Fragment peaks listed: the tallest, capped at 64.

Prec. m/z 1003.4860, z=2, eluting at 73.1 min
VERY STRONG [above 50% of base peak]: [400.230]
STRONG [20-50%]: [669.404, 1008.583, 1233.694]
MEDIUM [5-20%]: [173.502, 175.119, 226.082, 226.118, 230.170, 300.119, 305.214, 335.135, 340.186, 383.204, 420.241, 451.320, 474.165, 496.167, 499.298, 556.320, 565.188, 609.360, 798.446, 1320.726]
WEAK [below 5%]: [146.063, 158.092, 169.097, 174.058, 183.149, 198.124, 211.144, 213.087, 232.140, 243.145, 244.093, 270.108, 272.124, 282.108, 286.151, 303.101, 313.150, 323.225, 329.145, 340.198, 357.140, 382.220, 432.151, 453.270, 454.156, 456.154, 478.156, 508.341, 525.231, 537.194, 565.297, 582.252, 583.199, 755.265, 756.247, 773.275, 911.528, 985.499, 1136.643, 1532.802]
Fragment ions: 175.119 [y1+ +R]; 232.140 [y2+ +G]; 400.230 [y4+ +PA]; 499.298 [y5+ +V]; 556.320 [y6+ +G]; 669.404 [y7+ +L]; 798.446 [y8+ +E]; 911.528 [y9+ +L]; 1008.583 [y10+ +P]; 1136.643 [y11+ +Q]; 1233.694 [y12+ +P]; 1320.726 [y13+ +S]; 1532.802 [y15+ +PD]; 174.058 [b1+ +[+42.0106]-M]; 303.101 [b2+ +E]; 474.165 [b4+ +NG]; 773.275 [b7+ +PDS]; 158.092 [y1-NH3+]; 286.151 [y3-NH3+]; 382.220 [y4-H2O+]; 383.204 [y4-NH3+]; 456.154 [b4-H2O+]; 755.265 [b7-H2O+]; 756.247 [b7-NH3+]; 146.063 [a1+]; 169.097 [int PA]; 183.149 [int PL-CO]; 198.124 [int PQ-CO]; 211.144 [int PL]; 213.087 [int PD]; 226.082 [int EN-H2O]; 226.118 [int PQ]; 244.093 [int EN]; 270.108 [int GPD]; 282.108 [int PDS-H2O]; 300.119 [int PDS]; 313.150 [int SPQ]; 340.186 [int PLE]; 357.140 [int GPDS]; 453.270 [int PLEL]; 525.231 [int PDSPQ]; 565.297 [int PQPLE]; 609.360 [int PLELGV]
Top candidate: [+42.0106]-MENGPDSPQPLELGVPAGR
Match confidence: secure, 99%
Calculated monoisotopic mass: 2004.9575 Da; Error: -0.0 ppm; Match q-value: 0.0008; Measured neutral mass: 2004.957 Da

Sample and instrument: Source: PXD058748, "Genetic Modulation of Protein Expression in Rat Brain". The sample was sourced from Rattus norvegicus. Experimental condition: material: whole brain. Enzyme: trypsin. Setup: Orbitrap Fusion, HCD.